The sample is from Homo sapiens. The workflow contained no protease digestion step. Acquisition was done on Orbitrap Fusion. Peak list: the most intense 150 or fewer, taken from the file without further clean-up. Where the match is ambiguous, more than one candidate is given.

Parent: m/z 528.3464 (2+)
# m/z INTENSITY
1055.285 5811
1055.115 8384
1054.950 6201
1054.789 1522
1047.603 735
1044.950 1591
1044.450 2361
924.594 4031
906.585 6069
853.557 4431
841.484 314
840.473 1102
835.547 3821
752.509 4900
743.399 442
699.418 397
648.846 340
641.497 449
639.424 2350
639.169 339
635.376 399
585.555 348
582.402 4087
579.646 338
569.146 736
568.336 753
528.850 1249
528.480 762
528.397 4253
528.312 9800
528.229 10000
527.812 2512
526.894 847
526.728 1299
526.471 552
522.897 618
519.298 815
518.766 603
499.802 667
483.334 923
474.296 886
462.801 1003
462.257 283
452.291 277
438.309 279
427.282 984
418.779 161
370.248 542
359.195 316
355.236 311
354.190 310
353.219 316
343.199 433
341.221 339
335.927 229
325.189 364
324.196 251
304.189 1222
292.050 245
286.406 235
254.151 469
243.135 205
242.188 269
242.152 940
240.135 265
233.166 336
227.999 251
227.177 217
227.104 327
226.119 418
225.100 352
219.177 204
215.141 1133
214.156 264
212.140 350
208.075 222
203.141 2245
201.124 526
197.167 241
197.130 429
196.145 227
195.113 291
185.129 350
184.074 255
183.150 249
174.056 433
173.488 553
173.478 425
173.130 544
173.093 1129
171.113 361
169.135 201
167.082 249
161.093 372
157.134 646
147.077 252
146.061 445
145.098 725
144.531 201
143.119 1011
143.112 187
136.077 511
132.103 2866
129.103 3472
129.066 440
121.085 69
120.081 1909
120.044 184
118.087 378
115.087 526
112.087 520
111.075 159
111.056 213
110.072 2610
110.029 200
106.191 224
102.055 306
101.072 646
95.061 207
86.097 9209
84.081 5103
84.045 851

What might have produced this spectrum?
KLQLVGITAL
P(correct): 99%

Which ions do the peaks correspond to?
[(132.10, "y1"), (203.14, "y2"), (304.19, "y3"), (474.30, "y5"), (242.19, "b2"), (370.25, "b3"), (483.33, "b4"), (582.40, "b5"), (639.42, "b6"), (752.51, "b7"), (853.56, "b8"), (427.28, "b8++"), (924.59, "b9"), (462.80, "b9++"), (185.13, "y2-H2O"), (353.22, "b3-NH3"), (835.55, "b8-H2O"), (906.59, "b9-H2O"), (143.12, "GI-CO internal"), (145.10, "TA-CO internal"), (171.11, "GI internal"), (173.09, "TA internal"), (197.13, "IT-H2O internal"), (214.16, "LQ-CO internal"), (215.14, "IT internal"), (242.15, "LQ internal"), (341.22, "QLV internal"), (343.20, "GITA internal"), (355.24, "LQL internal"), (84.05, "Imm-Q-NH3"), (84.08, "Imm-K-NH3"), (86.10, "Imm-L/I"), (101.07, "Imm-Q")]

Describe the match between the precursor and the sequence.
Since the calculated m/z is 528.3448, the error works out to +3.0 ppm.

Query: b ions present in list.
b2, b3, b4, b5, b6, b7, b8 and b9.

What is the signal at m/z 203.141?
The annotation at m/z 203.141 is y2, which stands for the last 2 residues (AL), charge 1+.

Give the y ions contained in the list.
y1, y2, y3 and y5.